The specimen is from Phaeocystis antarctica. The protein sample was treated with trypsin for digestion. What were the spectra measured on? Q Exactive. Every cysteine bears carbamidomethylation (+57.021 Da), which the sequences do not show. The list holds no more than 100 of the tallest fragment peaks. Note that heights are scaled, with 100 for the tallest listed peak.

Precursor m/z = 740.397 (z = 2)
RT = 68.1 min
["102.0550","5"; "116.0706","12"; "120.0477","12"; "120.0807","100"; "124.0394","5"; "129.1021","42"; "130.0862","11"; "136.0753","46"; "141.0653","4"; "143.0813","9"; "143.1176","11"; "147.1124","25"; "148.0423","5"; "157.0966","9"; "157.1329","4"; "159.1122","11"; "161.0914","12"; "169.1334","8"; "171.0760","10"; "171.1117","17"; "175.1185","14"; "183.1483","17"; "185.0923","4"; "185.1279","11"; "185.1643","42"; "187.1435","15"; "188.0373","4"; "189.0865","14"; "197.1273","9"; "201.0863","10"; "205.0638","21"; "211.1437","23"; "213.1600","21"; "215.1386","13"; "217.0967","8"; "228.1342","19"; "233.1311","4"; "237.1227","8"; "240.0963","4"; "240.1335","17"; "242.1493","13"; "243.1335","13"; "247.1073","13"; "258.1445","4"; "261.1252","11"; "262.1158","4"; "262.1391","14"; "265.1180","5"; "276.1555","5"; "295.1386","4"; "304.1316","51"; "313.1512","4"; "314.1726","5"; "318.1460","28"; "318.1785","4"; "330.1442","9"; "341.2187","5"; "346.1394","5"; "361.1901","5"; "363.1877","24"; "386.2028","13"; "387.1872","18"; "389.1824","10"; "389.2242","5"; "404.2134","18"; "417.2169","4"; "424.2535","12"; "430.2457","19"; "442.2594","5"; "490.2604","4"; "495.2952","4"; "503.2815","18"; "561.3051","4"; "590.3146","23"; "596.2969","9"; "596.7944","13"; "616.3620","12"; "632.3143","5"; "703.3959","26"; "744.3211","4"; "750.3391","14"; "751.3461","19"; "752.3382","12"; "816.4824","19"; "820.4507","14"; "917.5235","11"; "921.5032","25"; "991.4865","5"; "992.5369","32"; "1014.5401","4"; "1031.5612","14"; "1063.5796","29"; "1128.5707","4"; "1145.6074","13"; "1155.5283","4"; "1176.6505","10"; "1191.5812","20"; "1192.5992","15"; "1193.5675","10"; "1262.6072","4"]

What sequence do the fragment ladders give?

Taking the precursor at m/z 740.397 with its charge of 2+, we get a neutral mass of 1478.779 Da.

From a start of water plus a proton (19.018), the y ions read from the C-terminal end:
y1 147.1124: +128.0946 = K
y2 276.1555: +129.0431 = E
y3 404.2134: +128.0579 = Q
y4 503.2815: +99.0681 = V
y5 616.3620: +113.0805 = L/I
y7 820.4507: +204.0887 = a gap consistent with F + G
y8 921.5032: +101.0525 = T
y9 992.5369: +71.0337 = A
y10 1063.5796: +71.0427 = A
y11 1176.6505: +113.0709 = L/I
From: last y ion; to: whole peptide (MH+); difference: 303.14 = a gap consistent with M(+15.99) + R

b series, N-terminal residue first, counted from a proton (1.007):
b ion 157.0966: +156.0893 = a gap consistent with R, or G + V
b ion 304.1316: +147.0350 = M(+15.99)
b ion 417.2169: +113.0853 = L/I

Result: <gap 156.0893>M(ox)LAAT<gap 204.0887>LVQEK, incomplete where a mass is shown. L = Leu or Ile.

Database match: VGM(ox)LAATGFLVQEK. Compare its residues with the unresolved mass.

156.0893 = VG (calculated 156.090)
204.0887 = GF (calculated 204.090)
Total: 1478.780 Da calculated, 1478.779 Da from the precursor.

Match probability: 99%
Peak identities: 147.1124 (y1 +K), 276.1555 (y2 +E), 404.2134 (y3 +Q), 503.2815 (y4 +V), 616.3620 (y5 +L), 820.4507 (y7 +GF), 921.5032 (y8 +T), 992.5369 (y9 +A), 1063.5796 (y10 +A), 1176.6505 (y11 +L), 157.0966 (b2 +VG), 304.1316 (b3 +M(ox)), 417.2169 (b4 +L), 130.0862 (y1-NH3), 258.1445 (y2-H2O), 386.2028 (y3-H2O), 387.1872 (y3-NH3), 240.1335 (b3-CH4SO), 424.2535 (b5-CH4SO), 129.1021 (a2), 318.1460 (internal GM(ox)L), 318.1785 (internal GFL), 341.2187 (internal LVQ), 389.1824 (internal GM(ox)LA), 102.0550 (Imm-E), 120.0807 (Imm-F)
Further peaks fit a co-eluting peptide: STFNNTIINITDK [z=2] - 189.0865 (b2), 262.1391 (y2), 363.1877 (y3), 590.3146 (y5), 703.3959 (y6), 816.4824 (y7), 917.5235 (y8), 1145.6074 (y10)